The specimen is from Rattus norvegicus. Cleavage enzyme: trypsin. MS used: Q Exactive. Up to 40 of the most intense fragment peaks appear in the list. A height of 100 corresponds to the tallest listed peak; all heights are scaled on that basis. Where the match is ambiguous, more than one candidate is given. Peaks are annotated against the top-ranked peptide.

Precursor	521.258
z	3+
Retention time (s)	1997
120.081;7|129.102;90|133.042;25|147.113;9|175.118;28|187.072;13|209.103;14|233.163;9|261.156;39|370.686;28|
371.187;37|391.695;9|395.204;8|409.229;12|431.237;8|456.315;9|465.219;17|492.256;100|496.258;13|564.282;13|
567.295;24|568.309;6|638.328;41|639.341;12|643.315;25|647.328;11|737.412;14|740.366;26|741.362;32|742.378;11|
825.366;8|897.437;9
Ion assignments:
* 638.33 = y6
* 175.12 = y1
* 133.04 = imm C(cam)
* 567.30 = y5
* 465.22 = b5
* 209.10 = b2
* 737.41 = y7
* 496.26 = y4
* 564.28 = b6
* 409.23 = y3
* 647.33 = b7-H2O
* 897.44 = y8
* 825.37 = b8
Matches:
1. AHAGQVTC(cam)VAASPHR - very high
Mods: carbamidomethylation on C8
Chemical formula: C64H104N24O20S
Calculated monoisotopic mass: 1560.7579 Da
Explained intensity: 32%
Cleavages seen: 10 of 14